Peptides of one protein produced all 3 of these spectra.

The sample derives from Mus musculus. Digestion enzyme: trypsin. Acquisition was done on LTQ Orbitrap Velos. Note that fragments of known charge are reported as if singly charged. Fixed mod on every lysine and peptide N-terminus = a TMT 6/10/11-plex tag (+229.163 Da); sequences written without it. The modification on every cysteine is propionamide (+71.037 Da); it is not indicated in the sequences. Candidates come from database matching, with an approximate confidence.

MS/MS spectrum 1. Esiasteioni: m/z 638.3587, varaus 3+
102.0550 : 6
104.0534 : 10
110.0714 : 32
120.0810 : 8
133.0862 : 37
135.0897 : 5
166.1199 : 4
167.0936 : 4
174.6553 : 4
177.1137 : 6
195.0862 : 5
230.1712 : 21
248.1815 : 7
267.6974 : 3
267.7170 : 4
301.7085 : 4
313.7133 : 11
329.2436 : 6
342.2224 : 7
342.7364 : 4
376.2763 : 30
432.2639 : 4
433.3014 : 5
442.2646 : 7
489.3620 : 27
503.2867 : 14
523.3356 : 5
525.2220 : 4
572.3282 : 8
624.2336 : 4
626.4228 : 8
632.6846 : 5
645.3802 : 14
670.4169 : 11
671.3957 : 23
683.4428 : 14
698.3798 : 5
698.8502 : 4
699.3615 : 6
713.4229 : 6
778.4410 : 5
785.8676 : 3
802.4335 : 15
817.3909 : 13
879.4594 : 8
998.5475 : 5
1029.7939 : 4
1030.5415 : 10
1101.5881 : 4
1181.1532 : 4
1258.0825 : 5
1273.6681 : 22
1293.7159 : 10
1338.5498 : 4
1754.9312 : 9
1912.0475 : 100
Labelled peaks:
| m/z | ion |
|---|---|
| 376.2763 | y1 |
| 489.3620 | y2 |
| 626.4228 | y3 |
| 313.7133 | y3++ |
| 683.4428 | y4 |
| 342.2224 | y4++ |
| 442.2646 | y6++ |
| 998.5475 | y7 |
| 572.3282 | b3 |
| 671.3957 | b4 |
| 802.4335 | b5 |
| 1030.5415 | b7 |
| 1101.5881 | b8 |
| 632.6846 | precursor-NH3+++ |
| 102.0550 | E immonium |
| 104.0534 | M immonium |
| 110.0714 | H immonium |
| 230.1712 | tag ion |
Sequences that fit:
- LDNVMLDAEGHIK	99%

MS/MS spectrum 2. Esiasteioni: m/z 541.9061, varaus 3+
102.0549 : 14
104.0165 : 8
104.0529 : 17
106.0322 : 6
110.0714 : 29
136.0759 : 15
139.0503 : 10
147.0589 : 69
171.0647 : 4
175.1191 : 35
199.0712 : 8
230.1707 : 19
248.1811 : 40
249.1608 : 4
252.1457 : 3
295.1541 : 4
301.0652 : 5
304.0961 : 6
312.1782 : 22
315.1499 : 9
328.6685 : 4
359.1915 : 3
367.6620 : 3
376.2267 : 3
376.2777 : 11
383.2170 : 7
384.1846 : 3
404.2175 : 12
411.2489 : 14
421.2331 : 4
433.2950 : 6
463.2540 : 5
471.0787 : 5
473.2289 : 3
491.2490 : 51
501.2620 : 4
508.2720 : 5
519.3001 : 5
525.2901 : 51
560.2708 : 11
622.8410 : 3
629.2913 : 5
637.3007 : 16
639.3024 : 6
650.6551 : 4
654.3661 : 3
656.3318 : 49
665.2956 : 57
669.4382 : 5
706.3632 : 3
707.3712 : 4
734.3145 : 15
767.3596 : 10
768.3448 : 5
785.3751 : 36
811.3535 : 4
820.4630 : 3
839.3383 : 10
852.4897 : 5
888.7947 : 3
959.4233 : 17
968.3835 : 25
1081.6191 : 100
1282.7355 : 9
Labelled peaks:
| m/z | ion |
|---|---|
| 175.1191 | y1 |
| 312.1782 | y2 |
| 411.2489 | y3 |
| 525.2901 | y4 |
| 656.3318 | y5 |
| 328.6685 | y5++ |
| 785.3751 | y6 |
| 959.4233 | y7 |
| 404.2175 | b1 |
| 491.2490 | b2 |
| 665.2956 | b3 |
| 839.3383 | b4 |
| 968.3835 | b5 |
| 295.1541 | y2-NH3 |
| 639.3024 | y5-NH3 |
| 767.3596 | y6-H2O |
| 768.3448 | y6-NH3 |
| 384.1846 | y6-H2O++ |
| 463.2540 | a2 |
| 637.3007 | a3 |
| 304.0961 | internal-CE |
| 102.0549 | E immonium |
| 104.0529 | M immonium |
| 110.0714 | H immonium |
| 230.1707 | tag ion |
Sequences that fit:
- CSCCEMNVHR	99%

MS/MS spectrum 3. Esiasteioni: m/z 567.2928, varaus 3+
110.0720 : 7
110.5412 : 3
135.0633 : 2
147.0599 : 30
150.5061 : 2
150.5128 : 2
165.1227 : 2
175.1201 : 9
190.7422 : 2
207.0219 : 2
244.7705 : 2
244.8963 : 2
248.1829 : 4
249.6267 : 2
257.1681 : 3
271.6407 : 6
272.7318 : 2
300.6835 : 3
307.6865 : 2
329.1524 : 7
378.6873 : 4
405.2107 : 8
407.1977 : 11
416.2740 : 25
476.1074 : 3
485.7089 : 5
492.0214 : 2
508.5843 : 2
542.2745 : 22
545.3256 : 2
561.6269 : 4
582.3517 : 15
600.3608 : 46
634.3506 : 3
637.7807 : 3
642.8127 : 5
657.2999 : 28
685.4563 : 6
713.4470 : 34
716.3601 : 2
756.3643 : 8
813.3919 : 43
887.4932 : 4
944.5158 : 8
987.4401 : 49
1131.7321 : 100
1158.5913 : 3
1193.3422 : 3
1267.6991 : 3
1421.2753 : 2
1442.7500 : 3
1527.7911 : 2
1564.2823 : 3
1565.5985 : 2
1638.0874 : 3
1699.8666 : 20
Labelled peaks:
| m/z | ion |
|---|---|
| 175.1201 | y1 |
| 405.2107 | y3 |
| 542.2745 | y4 |
| 271.6407 | y4++ |
| 657.2999 | y5 |
| 329.1524 | y5++ |
| 756.3643 | y6 |
| 378.6873 | y6++ |
| 813.3919 | y7 |
| 407.1977 | y7++ |
| 987.4401 | y8 |
| 642.8127 | y11++ |
| 416.2740 | b2 |
| 600.3608 | b4 |
| 713.4470 | b5 |
| 887.4932 | b6 |
| 944.5158 | b7 |
| 485.7089 | y8-NH3++ |
| 582.3517 | b4-H2O |
| 561.6269 | precursor-NH3+++ |
| 1699.8666 | precursor |
| 110.0720 | H immonium |
Sequences that fit:
- SVPSLCGVDHTER	99%

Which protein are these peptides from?
Protein kinase C gamma type (Prkcg, P63318).

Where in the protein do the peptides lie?
CSCCEMNVHR (131-140), SVPSLCGVDHTER (145-157), LDNVMLDAEGHIK (483-495).

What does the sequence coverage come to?
Covered: 36 of 697 residues = 5%.